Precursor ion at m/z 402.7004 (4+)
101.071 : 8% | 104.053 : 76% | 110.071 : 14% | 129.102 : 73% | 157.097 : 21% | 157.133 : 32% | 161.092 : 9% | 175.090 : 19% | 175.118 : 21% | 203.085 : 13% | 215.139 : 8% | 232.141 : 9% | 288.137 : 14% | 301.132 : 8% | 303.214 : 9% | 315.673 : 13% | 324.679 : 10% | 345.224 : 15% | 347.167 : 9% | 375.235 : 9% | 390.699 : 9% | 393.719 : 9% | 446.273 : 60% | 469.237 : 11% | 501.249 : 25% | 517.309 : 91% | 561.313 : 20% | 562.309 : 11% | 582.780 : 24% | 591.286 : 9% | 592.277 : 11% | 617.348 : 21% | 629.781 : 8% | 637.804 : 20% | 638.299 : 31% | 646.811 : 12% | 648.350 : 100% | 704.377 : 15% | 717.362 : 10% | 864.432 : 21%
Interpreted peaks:
175.118: y1+ +R
303.214: y2+ +K
717.362: y6+
864.432: y7+ +F
501.249: y8++ +H
582.780: y9++ +Y
646.811: y10++ +Q
469.237: y11+++ +L
203.085: b2+ +MA
637.804: y10-H2O++
638.299: y10-NH3++
175.090: a2+
101.071: immonium Q
104.053: immonium M
110.071: immonium H
ID: MALQYHFNNGEKR (prob. 0.99)
PTMs: none | Chemical formula: C70H106N22O20S | Monoisotopic mass: 1606.7674 Da | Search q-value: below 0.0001 | From protein: Adenosylmethionine-8-amino-7-oxononanoate aminotransferase (bioA, F0RER0) | Position in protein: 120-132 | Species: Cellulophaga lytica | Observed mass: 1606.772 Da | Residues the ladder does not order: M1-A2, N8-E11
Likely also present: GVMATIGR, charge 2, m/z 402.72; its peaks: b2+ 157.097, y2+ 232.141, b3+ 288.137, y3+ 345.224, y4+ 446.273, y5+ 517.309, y6+ 648.350

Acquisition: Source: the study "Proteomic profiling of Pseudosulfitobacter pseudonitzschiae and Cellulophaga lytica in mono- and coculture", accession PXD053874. Species listed for the study: Cellulophaga lytica and Pseudosulfitobacter pseudonitzschiae. Recorded for this sample: material: cells from agar colonies; medium: RMAR agar (1.2% agar). Protease: trypsin. Spectra were acquired by HCD fragmentation; the instrument was Orbitrap Exploris 480.